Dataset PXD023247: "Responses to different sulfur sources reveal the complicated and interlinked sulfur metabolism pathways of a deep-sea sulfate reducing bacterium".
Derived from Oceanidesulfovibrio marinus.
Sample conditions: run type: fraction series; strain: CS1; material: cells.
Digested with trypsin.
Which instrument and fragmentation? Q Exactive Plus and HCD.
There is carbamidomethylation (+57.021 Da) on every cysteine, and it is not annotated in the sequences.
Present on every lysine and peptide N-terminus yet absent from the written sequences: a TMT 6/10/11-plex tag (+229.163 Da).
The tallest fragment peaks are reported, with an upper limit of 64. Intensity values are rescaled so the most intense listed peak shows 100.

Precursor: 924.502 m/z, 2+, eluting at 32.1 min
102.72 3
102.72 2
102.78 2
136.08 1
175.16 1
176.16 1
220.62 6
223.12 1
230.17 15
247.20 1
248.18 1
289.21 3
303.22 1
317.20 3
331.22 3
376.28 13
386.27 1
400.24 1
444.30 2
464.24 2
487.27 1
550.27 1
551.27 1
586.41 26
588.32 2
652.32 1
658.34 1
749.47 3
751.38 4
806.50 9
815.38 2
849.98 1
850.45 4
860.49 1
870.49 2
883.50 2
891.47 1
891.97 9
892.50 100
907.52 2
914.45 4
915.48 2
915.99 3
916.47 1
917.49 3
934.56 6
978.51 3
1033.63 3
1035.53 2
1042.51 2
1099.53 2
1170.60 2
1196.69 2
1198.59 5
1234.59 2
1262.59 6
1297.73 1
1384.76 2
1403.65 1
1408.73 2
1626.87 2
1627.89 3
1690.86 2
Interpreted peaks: 136.08 -> Imm-Y | 230.17 -> whole tag | 289.21 -> a1 | 317.20 -> b1 | 376.28 -> y1 | 400.24 -> b2-CH4SO | 464.24 -> b2 | 487.27 -> b3-CH4SO | 551.27 -> b3 | 586.41 -> y3 | 588.32 -> b4-CH4SO | 652.32 -> b4 | 749.47 -> y4 | 751.38 -> b5-CH4SO | 806.50 -> y5 | 815.38 -> b5 | 850.45 -> b6-CH4SO | 892.50 -> prec-CH4SO++ | 914.45 -> b6 | 915.99 -> prec-NH3++ | 934.56 -> y6 | 978.51 -> b7-CH4SO | 1033.63 -> y7 | 1035.53 -> b8-CH4SO | 1042.51 -> b7 | 1099.53 -> b8 | 1196.69 -> y8 | 1198.59 -> b9-CH4SO | 1234.59 -> a9 | 1262.59 -> b9 | 1297.73 -> y9 | 1384.76 -> y10 | 1408.73 -> b11-CH4SO
Candidates, best first: {"SM[Oxidation]STYVQGYPLK": "almost certain"}
Monoisotopic mass: 1846.9905 Da
Matched intensity: 79%
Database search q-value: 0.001
Protein match: Bacteriocin (DQK91_03030, A0A6P1ZMJ8)
Taxon: Oceanidesulfovibrio marinus
Specificity: one end was not made by the enzyme
Stretches of unproven order: P10-L11